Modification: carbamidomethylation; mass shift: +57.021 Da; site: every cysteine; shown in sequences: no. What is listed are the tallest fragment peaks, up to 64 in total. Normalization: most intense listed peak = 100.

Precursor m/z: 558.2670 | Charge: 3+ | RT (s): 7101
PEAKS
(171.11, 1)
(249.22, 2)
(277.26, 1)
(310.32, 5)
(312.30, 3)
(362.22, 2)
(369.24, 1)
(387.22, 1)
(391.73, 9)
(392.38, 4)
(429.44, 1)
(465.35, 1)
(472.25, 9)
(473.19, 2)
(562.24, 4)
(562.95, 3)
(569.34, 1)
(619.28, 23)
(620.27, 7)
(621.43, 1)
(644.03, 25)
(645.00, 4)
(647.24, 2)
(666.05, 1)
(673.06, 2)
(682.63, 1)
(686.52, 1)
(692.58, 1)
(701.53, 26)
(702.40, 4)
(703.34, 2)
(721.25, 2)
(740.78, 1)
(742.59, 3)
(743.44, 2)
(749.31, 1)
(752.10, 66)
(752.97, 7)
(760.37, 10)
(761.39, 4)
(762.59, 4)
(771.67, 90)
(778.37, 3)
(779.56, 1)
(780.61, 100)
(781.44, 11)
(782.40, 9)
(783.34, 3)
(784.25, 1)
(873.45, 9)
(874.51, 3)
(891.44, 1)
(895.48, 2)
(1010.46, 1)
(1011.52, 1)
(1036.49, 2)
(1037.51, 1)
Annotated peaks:
312.30  y2
472.25  y3
619.28  y4
310.32  y4^2+
391.73  y5^2+
562.24  y8^2+
644.03  y9^2+
701.53  y10^2+
752.10  y11^2+
780.61  y12^2+
778.37  b7
760.37  b7-H2O
873.45  b8-H2O
473.19  y3 M+1
620.27  y4 M+1
761.39  b7-H2O M+1
779.56  b7 M+1
874.51  b8-H2O M+1
Shortlist:
  IGTDYLDIYFCHR: 99%
Mods: only the fixed ones
Molecular formula: C76H109N19O22S
Calculated mass: 1671.7715 Da
Precursor mass error: +4.6 ppm
Explained intensity: 63%
Backbone bonds with an ion: 10 of 12
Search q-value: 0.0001
Order not fixed by the main ion series: L6-D7, H12-R13

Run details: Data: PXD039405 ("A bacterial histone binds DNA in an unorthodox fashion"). The sample: organism: Bdellovibrio bacteriovorus; material: cells; extract: sucrose gradient top fraction (soluble cytosolic proteins); method: LTQ Orbitrap Velos, CID, 120 min stepped gradient. The proteins were cleaved with trypsin. Precursor fragmentation: CID. Fragments were measured at unit resolution, so match them within 0.5 m/z.